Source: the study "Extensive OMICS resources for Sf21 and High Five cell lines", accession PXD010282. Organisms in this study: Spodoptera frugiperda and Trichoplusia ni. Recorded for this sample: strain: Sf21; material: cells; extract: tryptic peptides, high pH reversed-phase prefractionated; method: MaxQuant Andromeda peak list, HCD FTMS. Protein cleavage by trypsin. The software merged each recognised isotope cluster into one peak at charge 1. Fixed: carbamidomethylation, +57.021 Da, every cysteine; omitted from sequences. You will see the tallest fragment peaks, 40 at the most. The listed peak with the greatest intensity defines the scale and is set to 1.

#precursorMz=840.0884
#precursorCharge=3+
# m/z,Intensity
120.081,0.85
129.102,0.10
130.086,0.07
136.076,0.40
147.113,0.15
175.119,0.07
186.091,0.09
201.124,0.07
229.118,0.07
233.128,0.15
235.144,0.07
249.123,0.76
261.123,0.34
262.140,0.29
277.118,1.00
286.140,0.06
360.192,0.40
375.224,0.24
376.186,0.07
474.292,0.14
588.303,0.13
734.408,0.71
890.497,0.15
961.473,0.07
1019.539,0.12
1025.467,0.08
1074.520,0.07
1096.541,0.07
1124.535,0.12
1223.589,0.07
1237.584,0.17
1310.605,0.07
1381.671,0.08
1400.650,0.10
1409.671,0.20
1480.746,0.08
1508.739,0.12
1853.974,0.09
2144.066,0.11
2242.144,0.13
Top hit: FEVSSN[Deamidated]GRPVYYVEGVPYVIDK
Conf.: fairly confident, 90%
Elemental formula: C117H172N26O36
Share of listed intensity explained: 84%
Backbone bonds with an ion: 13 of 21
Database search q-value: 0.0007
Measured neutral mass: 2517.243 Da
Stretches of unproven order: F1-E2, S4-N6, G7-V10, G15-V16, P17-Y18
Peak labels:
m/z 147.113: y1
m/z 262.140: y2
m/z 375.224: y3
m/z 474.292: y4
m/z 734.408: y6
m/z 890.497: y8
m/z 1019.539: y9
m/z 1853.974: y16
m/z 2242.144: y20
m/z 277.118: b2
m/z 376.186: b3
m/z 1074.520: b10
m/z 1237.584: b11
m/z 1400.650: b12
m/z 129.102: y1-H2O
m/z 130.086: y1-NH3
m/z 249.123: a2
m/z 201.124: int. EV-CO
m/z 229.118: int. EV
m/z 233.128: int. PY-CO
m/z 261.123: int. PY
m/z 286.140: int. VEG
m/z 360.192: int. PVY
m/z 588.303: int. PYVID
m/z 120.081: immonium F
m/z 136.076: immonium Y